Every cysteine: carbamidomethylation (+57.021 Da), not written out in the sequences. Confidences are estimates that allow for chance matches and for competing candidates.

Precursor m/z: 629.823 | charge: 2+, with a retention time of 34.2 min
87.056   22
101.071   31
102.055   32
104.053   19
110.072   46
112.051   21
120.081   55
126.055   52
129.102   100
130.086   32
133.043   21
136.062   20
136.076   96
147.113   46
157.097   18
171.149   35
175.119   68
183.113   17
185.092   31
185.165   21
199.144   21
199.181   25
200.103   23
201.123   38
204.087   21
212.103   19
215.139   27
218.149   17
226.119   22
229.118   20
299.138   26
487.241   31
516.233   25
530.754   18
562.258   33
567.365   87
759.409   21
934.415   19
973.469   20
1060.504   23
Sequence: VVSPNSIADNSR
ID confidence: 65%
Other candidates: other [35%]
Identified fragments:
y1 175.119
a2 171.149
y5 562.258
y9++ 487.241
y10 1060.504
immonium N 87.056
b2 199.144
y9 973.469
y10++ 530.754

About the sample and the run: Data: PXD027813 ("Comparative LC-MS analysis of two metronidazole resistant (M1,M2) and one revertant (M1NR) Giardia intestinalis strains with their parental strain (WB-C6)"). The sample comes from Giardia lamblia ATCC 50803. Sample details: material: trophozoite cells; medium: TYI-S-33; strain: WB-C6; genotype: parental, metronidazole sensitive. Protease: trypsin. Run on Q Exactive Plus, fragmented with HCD.